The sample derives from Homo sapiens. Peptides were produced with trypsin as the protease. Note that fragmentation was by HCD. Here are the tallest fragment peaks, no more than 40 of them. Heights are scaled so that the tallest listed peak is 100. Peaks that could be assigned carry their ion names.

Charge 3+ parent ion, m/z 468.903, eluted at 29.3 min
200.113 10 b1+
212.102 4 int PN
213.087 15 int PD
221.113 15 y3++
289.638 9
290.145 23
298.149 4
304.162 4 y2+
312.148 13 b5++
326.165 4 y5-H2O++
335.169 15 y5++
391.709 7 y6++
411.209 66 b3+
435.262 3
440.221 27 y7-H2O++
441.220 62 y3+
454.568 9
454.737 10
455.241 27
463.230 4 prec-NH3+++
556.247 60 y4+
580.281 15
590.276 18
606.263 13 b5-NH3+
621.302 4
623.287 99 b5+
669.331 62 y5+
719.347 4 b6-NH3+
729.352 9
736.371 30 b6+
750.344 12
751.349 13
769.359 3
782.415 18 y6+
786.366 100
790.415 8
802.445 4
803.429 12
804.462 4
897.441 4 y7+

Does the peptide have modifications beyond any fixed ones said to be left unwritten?
Yes, this peptide has carbamylation on the N-terminus.

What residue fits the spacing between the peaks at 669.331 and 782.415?
Subtraction gives 113.084, which matches the residue mass of leucine or isoleucine (L/I) (113.084).

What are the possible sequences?
(+43.01)-RPNPDILDHER, 0.99

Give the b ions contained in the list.
b1, b3, b5 and b6.